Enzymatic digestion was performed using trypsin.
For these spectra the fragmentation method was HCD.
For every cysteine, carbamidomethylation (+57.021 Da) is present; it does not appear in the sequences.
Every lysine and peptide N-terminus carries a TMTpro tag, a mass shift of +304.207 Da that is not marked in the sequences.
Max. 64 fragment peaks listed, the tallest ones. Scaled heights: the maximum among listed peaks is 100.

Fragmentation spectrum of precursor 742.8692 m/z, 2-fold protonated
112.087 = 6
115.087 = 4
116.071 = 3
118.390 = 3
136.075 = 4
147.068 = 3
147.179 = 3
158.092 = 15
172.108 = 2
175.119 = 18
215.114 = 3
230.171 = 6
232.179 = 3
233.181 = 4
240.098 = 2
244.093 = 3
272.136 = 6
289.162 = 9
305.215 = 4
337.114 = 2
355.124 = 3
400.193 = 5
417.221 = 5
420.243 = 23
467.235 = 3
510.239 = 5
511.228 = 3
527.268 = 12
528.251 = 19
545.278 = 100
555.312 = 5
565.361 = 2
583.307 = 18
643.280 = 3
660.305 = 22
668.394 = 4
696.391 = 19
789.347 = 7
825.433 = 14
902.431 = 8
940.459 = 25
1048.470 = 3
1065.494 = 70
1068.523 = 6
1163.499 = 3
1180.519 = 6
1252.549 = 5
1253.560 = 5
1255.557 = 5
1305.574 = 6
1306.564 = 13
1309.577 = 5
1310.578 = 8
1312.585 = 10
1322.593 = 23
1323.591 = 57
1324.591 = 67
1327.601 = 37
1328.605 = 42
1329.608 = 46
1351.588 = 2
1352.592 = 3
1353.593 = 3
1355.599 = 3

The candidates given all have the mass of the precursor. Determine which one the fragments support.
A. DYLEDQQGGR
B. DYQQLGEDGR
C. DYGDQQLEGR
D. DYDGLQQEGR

The answer is A.

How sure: 99%
Annotation:
112.087: R-NH3 immonium
136.075: Y immonium
158.092: y1-NH3
175.119: y1
215.114: y2-NH3
244.093: int. DQ
272.136: y3-NH3
289.162: y3
305.215: intact tag
400.193: y4-NH3
417.221: y4
420.243: b1
528.251: y5-NH3
545.278: y5
555.312: a2
583.307: b2
643.280: y6-NH3
660.305: y6
668.394: a3
696.391: b3
789.347: y7
825.433: b4
902.431: y8
940.459: b5
1048.470: y9-NH3
1065.494: y9
1068.523: b6